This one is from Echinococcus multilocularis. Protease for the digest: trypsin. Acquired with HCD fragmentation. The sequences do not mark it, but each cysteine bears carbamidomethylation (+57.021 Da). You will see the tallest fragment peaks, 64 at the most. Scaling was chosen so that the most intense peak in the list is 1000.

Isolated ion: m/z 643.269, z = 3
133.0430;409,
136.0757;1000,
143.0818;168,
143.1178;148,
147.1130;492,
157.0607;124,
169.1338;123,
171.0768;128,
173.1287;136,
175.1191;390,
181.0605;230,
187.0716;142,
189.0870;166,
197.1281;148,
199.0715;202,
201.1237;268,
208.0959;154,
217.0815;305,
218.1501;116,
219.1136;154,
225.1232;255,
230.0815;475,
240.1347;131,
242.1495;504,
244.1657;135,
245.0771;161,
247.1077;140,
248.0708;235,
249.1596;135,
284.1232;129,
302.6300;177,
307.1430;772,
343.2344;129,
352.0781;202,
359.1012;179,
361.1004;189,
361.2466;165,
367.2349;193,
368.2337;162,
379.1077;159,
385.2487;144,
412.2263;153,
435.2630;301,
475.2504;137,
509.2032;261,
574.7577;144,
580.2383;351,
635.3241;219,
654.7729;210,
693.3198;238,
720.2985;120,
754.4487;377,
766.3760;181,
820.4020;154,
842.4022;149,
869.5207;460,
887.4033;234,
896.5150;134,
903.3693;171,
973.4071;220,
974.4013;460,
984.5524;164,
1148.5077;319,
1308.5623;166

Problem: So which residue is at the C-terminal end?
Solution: Lysine, i.e. K.

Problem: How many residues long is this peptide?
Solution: 17 residues.

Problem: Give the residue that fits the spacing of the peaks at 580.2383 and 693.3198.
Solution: It works out to 113.0815, which fits leucine or isoleucine (L/I) (residue mass 113.0841).

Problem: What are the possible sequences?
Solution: IQCSMCGGFGHLASDCK [99%]

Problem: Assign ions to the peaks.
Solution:
| m/z | ion |
|---|---|
| 133.04 | imm(C(cam)) |
| 147.11 | y1 |
| 225.12 | b2-NH3 |
| 242.15 | b2 |
| 307.14 | y2 |
| 361.10 | int. CSM-H2O |
| 379.11 | int. CSM |
| 509.20 | y4 |
| 574.76 | y11^2+ |
| 580.24 | y5 |
| 654.77 | y12^2+ |
| 693.32 | y6 |
| 720.30 | y13^2+ |
| 887.40 | y8 |
| 1148.51 | y11 |
| 1308.56 | y12 |